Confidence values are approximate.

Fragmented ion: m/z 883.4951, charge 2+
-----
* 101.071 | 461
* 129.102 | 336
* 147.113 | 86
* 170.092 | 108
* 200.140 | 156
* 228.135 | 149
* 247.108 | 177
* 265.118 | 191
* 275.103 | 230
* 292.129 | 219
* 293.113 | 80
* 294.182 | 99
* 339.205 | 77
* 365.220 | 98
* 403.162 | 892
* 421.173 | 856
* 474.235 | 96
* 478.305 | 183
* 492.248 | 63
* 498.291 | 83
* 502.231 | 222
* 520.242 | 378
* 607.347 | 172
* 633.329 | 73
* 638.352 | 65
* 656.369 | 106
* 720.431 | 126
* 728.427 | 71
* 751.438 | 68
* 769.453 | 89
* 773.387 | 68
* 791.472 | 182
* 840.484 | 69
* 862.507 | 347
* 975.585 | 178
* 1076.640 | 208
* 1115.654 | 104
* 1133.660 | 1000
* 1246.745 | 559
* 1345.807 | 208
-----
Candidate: EYQVLGTLAAIELAFK
Estimated probability: 99%
Molecular formula: C83H132N18O24
Matched intensity: 89%
Protein match: Aspartate aminotransferase (aspC, Q6M080)
Residues: 348-363
Measured neutral mass: 1764.976 Da
Residues whose order the peaks leave open: E1-Y2
Interpreted peaks: 1133.660 -> y11; 403.162 -> b3-H2O; 421.173 -> b3; 1246.745 -> y12; 101.071 -> imm. Q; 520.242 -> b4; 862.507 -> y8; 129.102 -> y1-H2O; 275.103 -> b2-H2O; 502.231 -> b4-H2O; 292.129 -> YQ internal; 1345.807 -> y13; 1076.640 -> y10; 265.118 -> a2; 478.305 -> y4; 791.472 -> y7; 975.585 -> y9; 607.347 -> y5; 200.140 -> QV-CO internal; 228.135 -> QV internal; 720.431 -> y6; 1115.654 -> y11-H2O; 294.182 -> y2; 365.220 -> y3; 147.113 -> y1; 293.113 -> b2; 633.329 -> b5; 773.387 -> b7-H2O; 492.248 -> a4

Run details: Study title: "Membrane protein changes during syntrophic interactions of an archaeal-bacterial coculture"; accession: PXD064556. Organisms in this study: Nitratidesulfovibrio vulgaris str. Hildenborough and Methanococcus maripaludis S2. Experimental condition: treatment: monoculture; material: whole cells; medium: CCMA medium, anaerobic, 37 °C; time: stationary phase. Peptides were produced with trypsin as the protease. Mass spectrometer Orbitrap Exploris 480, fragmentation HCD.